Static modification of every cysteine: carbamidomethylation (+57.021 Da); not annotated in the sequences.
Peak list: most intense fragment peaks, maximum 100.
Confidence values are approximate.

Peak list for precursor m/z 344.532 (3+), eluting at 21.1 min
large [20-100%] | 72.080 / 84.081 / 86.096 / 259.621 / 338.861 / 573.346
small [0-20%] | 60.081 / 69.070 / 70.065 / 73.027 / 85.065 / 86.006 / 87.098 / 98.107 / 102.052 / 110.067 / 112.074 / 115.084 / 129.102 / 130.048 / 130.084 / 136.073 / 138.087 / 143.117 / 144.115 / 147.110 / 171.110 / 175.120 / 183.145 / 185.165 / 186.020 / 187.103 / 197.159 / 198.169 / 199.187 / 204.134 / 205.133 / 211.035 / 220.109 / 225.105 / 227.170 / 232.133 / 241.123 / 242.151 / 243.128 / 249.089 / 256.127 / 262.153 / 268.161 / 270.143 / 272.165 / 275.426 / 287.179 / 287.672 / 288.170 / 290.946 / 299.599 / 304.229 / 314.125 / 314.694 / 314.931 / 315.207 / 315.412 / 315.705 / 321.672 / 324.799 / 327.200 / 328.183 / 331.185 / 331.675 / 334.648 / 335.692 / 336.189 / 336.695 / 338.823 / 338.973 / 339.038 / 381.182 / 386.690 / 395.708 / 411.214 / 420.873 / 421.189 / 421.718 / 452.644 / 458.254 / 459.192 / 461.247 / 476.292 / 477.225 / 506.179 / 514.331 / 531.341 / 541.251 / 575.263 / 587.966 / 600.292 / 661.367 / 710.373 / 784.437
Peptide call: KIELHYTK (0.60); none of these (0.40)
Annotated peaks: 84.081 is Imm-K-NH3, 86.096 is Imm-L/I, 87.098 is Imm-L/I isotope, 129.102 is y1-H2O+, 331.185 is y5++, 338.861 is precursor-NH3+++, 395.708 is y6++, 661.367 is y5+, 784.437 is b6+

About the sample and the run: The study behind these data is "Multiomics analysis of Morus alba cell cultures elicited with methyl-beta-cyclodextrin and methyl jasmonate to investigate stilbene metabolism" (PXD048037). The sample derives from Morus alba. Conditions of this sample: material: suspension culture cells; extract: total protein, phenol extraction, tryptic digest. The peptides come from proteins digested with trypsin. Tandem mass spectra were obtained on 6550 iFunnel Q-TOF LC/MS by means of CID fragmentation.